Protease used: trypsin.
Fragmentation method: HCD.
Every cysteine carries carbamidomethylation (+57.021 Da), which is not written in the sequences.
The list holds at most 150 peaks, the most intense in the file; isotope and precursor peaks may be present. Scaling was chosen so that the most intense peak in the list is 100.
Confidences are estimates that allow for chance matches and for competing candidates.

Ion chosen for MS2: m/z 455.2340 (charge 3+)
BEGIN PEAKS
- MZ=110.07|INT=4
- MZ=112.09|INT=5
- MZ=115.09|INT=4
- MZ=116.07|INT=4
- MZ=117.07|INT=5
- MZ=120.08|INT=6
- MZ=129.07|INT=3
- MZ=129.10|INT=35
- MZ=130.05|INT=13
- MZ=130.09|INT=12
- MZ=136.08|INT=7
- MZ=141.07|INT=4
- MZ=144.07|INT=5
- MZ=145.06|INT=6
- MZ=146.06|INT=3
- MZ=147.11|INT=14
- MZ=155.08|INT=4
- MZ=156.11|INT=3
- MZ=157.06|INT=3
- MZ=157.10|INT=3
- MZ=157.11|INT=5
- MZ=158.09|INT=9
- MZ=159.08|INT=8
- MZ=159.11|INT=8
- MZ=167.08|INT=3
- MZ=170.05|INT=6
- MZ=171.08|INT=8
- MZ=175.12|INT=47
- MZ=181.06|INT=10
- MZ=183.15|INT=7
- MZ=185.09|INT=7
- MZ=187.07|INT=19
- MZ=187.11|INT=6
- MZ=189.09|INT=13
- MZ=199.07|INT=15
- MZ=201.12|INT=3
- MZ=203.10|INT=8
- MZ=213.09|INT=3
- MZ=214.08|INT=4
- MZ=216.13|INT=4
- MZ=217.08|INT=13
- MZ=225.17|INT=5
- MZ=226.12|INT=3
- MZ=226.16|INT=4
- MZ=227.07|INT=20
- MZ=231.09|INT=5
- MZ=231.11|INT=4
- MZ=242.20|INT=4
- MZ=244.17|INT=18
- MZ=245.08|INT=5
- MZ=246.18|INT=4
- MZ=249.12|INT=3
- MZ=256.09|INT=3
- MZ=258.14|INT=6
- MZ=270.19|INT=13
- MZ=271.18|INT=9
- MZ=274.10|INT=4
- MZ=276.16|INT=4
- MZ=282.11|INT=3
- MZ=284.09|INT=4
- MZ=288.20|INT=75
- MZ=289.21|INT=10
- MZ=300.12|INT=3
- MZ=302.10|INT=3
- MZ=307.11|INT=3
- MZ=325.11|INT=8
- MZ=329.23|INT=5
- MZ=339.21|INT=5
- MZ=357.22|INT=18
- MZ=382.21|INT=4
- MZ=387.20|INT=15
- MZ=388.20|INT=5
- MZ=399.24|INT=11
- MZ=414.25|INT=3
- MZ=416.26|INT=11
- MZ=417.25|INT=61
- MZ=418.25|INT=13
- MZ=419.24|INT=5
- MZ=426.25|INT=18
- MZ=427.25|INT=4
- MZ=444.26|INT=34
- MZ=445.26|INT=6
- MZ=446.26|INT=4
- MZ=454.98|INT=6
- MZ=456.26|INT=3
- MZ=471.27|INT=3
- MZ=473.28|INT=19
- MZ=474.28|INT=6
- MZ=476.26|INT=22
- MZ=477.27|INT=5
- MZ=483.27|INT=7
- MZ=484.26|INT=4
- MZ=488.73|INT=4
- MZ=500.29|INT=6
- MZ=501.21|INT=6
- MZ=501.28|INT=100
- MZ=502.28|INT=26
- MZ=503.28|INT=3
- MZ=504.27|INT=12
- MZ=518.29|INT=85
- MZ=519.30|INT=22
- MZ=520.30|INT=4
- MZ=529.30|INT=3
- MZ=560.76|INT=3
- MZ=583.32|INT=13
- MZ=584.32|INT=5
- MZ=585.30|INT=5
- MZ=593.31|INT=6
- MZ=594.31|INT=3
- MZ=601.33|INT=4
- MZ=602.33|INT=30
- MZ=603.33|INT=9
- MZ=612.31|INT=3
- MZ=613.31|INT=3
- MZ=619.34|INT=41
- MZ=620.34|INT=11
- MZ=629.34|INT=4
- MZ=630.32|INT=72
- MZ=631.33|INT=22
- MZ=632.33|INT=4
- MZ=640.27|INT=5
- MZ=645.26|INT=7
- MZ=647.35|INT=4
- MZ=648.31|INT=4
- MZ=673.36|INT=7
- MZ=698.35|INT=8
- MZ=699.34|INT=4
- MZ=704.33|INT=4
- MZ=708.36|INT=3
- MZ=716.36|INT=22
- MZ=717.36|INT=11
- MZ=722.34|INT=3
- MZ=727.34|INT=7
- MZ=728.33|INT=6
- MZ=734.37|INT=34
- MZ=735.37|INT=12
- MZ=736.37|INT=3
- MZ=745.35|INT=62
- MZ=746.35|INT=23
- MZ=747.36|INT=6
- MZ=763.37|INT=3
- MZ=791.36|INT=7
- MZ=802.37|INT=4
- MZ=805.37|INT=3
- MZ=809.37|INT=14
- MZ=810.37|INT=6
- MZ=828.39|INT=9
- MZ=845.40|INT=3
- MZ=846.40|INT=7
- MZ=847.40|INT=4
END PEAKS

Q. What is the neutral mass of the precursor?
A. Computed: 1362.680 Da. Method: (m/z − 1.00728) × 3.

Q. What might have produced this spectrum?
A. RLSSGEDTTELR
Estimated confidence: 99%

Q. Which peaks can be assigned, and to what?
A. imm R-NH3 at 112.09; int(SG-CO) at 117.07; int(SG) at 145.06; y1-H2O at 157.11; y1-NH3 at 158.09; int(GE-CO) at 159.08; y1 at 175.12; int(TT-H2O) at 185.09; int(GE) at 187.07; int(DT-CO) at 189.09; int(DT-H2O) at 199.07; int(LS) at 201.12; int(TT) at 203.10; int(DT) at 217.08; int(ED-H2O) at 227.07; a2 at 242.20; int(ED) at 245.08; int(SGE-H2O) at 256.09; b2 at 270.19; y2-NH3 at 271.18; int(SGE) at 274.10; int(GED-H2O) at 284.09; y2 at 288.20; y2 13C at 289.21; int(GED) at 302.10; a3 at 329.23; b3-H2O at 339.21; b3 at 357.22; y3-H2O at 399.24; a4 at 416.26; y3 at 417.25; y3 13C at 418.25; b4-H2O at 426.25; b4-H2O 13C at 427.25; b4 at 444.26; b4 13C at 445.26; a5 at 473.28; b5-H2O at 483.27; b5-NH3 at 484.26; y4-H2O at 500.29; b5 at 501.28; b5 13C at 502.28; y4 at 518.29; y4 13C at 519.30; y4 13C2 at 520.30; y5-H2O at 601.33; a6 at 602.33; a6 13C at 603.33; b6-H2O at 612.31; y5 at 619.34; y5 13C at 620.34; b6 at 630.32; b6 13C at 631.33; b6 13C2 at 632.33; y6-H2O at 716.36; y6-H2O 13C at 717.36; b7-H2O at 727.34; y6 at 734.37; y6 13C at 735.37; y6 13C2 at 736.37; b7 at 745.35; b7 13C at 746.35; b7 13C2 at 747.36; b8-H2O at 828.39; y7-H2O at 845.40; b8 at 846.40; b8 13C at 847.40

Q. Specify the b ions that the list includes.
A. b2, b3, b4, b5, b6, b7 and b8.

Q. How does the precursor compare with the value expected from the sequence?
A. Theory gives m/z 455.2319; the error is then +4.6 ppm.

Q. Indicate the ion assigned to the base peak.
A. The ion observed at m/z 501.28 is b5. It represents the first 5 residues (RLSSG), charge 1+.

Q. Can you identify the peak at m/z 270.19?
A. The annotation at m/z 270.19 is b2, which stands for the first 2 residues (RL), charge 1+.